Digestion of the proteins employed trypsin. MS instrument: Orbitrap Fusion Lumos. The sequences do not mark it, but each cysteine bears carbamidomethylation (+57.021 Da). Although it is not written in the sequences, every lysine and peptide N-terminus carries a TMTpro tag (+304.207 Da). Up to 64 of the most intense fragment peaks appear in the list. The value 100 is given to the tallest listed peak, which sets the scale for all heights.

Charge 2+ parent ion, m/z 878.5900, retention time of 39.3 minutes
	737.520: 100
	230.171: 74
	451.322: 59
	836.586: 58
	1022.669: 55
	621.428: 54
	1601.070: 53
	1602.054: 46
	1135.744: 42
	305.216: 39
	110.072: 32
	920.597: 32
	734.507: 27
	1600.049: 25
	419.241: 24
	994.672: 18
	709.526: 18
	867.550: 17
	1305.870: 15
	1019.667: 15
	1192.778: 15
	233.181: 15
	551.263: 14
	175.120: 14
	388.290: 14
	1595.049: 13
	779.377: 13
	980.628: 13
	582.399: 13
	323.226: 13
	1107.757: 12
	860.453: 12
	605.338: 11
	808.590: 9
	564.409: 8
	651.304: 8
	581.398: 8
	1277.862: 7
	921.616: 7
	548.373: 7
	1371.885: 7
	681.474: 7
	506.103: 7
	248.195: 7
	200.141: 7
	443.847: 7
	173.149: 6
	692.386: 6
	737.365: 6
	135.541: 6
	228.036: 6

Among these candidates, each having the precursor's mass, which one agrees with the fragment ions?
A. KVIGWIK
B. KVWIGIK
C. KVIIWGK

Chosen: B (KVWIGIK). Matched b and y fragment ions: 8 for A, 12 for B and 6 for C.

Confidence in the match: 99%
Ions assigned:
  737.52 b1
  451.32 y1
  836.59 b2
  1022.67 b3
  621.43 y3
  1135.74 b4
  305.22 tag ion
  920.60 y5
  734.51 y4
  994.67 a3
  709.53 a1
  1305.87 b6
  1019.67 y6
  1192.78 b5
  1107.76 a4
  808.59 a2
  564.41 y2
  1277.86 a6